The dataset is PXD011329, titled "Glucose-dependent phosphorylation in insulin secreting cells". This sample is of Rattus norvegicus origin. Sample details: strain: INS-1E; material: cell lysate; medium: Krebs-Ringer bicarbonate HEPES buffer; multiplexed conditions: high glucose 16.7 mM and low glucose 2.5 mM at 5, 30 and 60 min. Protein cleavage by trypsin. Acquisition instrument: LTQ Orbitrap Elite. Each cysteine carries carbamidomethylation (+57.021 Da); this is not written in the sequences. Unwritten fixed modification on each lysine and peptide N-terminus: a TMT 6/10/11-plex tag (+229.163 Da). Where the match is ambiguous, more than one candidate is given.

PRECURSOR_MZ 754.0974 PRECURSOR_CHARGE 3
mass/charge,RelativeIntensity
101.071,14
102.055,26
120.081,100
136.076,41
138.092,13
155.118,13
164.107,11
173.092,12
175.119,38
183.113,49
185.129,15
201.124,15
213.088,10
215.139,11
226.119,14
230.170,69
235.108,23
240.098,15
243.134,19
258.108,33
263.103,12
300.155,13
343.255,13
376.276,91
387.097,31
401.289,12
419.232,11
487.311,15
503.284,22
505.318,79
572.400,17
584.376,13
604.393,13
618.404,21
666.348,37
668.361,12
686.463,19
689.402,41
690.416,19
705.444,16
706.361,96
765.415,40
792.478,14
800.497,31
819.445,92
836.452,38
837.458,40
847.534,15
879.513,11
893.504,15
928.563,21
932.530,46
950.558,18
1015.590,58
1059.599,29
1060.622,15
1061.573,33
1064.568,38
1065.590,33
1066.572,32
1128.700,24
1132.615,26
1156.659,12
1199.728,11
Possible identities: {"FEAEILEAISQNSVVIIR": "99%"}
Modifications: only the fixed ones
Chemical formula: C99[13C]4H171N24[15N]O31
Monoisotopic mass: 2259.2677 Da
Bonds covered: 11 of 17
Measured neutral mass: 2259.270 Da
Stretches of unproven order: F1-E4, S13-V15
Ions assigned: y1 175.12, y3 401.29, y6 686.46, y7 800.50, y8 928.56, y9 1015.59, y11 1199.73, b4 706.36, b5 819.45, b6 932.53, b7 1061.57, b8 1132.62, Imm-Q 101.07, Imm-E 102.06, Imm-F 120.08, whole tag 230.17